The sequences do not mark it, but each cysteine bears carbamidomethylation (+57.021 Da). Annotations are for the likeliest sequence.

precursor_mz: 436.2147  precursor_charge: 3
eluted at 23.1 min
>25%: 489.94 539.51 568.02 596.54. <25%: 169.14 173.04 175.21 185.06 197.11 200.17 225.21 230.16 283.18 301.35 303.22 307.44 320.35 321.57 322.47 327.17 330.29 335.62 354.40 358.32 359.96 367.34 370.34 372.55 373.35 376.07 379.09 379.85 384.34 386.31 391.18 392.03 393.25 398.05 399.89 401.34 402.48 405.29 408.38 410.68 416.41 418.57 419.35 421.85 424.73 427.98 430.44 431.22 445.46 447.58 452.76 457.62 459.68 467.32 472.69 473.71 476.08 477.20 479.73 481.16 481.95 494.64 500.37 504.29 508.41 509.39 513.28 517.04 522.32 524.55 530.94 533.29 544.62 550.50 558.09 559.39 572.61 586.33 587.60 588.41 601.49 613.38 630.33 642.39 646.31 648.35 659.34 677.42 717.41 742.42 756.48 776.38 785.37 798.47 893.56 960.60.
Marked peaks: y1 +R 175.21, y3 +FA 393.25, y4 +E 522.32, y5 +H 659.34, y5++ 330.29, y6++ +R 408.38, y7++ +Y 489.94, y8++ +V 539.51, y8+++ 359.96, y9++ +G 568.02, y9+++ 379.09, y10++ +G 596.54, y10+++ 398.05, b2 +DG 173.04, b3 +G 230.16, b6 +VYR 648.35, b7 +H 785.37, y4-H2O 504.29, prec-H2O+++ 430.44
Best match: DGGVYRHEFAR
Match confidence: 0.99
Close rivals: none
Elemental formula: C57H83N19O17
Theoretical neutral mass: 1305.6214 Da
Precursor error: +0.6 ppm
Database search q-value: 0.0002
Precursor neutral mass: 1305.622 Da
Stretches of unproven order: F9-A10

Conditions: Sample conditions: run type: fraction series; organism: Candidatus Nanohaloarchaeum antarcticus with Halorubrum lacusprofundi (enrichment co-culture); material: cells (whole cell protein extract); extract: SDS-PAGE gel slice, in-gel trypsin digest; fraction: gel slice 95-175 kDa. The proteins underwent trypsin digestion. Run on Orbitrap Fusion Lumos. The fragment scans are low resolution (about ±0.5 m/z).